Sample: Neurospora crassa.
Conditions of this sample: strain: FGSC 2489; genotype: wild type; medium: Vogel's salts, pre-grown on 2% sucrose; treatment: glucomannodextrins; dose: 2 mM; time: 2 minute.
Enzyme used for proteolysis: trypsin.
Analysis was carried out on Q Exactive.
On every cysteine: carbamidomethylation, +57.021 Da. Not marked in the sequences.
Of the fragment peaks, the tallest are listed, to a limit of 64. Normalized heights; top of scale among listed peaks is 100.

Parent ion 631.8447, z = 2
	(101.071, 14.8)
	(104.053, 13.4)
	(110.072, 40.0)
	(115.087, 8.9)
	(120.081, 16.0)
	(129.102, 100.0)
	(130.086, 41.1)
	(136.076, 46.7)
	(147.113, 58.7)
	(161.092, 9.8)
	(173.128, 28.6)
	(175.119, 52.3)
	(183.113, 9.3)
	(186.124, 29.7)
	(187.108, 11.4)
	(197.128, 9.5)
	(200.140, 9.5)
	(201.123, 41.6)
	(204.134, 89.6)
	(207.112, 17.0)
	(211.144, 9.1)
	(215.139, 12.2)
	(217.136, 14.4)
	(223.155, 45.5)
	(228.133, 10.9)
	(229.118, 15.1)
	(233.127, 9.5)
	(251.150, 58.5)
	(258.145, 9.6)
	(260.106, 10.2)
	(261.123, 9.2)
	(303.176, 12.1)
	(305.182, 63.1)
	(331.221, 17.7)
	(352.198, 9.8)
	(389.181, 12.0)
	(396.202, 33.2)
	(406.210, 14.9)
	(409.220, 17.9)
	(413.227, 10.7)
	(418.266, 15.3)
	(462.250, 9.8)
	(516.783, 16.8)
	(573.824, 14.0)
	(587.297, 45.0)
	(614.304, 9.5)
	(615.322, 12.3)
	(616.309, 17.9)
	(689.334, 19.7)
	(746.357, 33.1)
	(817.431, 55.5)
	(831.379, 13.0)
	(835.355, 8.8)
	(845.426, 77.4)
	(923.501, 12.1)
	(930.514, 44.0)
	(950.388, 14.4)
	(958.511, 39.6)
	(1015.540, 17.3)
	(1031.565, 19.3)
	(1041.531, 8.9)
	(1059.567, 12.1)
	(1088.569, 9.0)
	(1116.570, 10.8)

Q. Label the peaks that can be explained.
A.
a2+ 115.087
imm(F) 120.081
y1-H2O+ 129.102
y1-NH3+ 130.086
y1+ 147.113
y2-H2O+ 186.124
y2-NH3+ 187.108
y2+ 204.134
y3+ 305.182
b4-NH3+ 396.202
b4+ 413.227
y4+ 418.266
b6+ 689.334
b7+ 746.357
a8+ 817.431
b8+ 845.426
a9+ 930.514
b9+ 958.511
a10+ 1031.565
b10+ 1059.567
b11+ 1116.570

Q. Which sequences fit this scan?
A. AANRFEGVLTGK
Confidence in the match: very strong, 99%
Alternative assignments: none close

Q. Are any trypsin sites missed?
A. Yes, 1: after R4.

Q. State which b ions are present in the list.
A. b4, b6, b7, b8, b9, b10 and b11.

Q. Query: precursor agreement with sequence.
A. The m/z calculates to 631.8462, so the error is -2.4 ppm.

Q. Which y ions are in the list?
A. y1, y2, y3 and y4.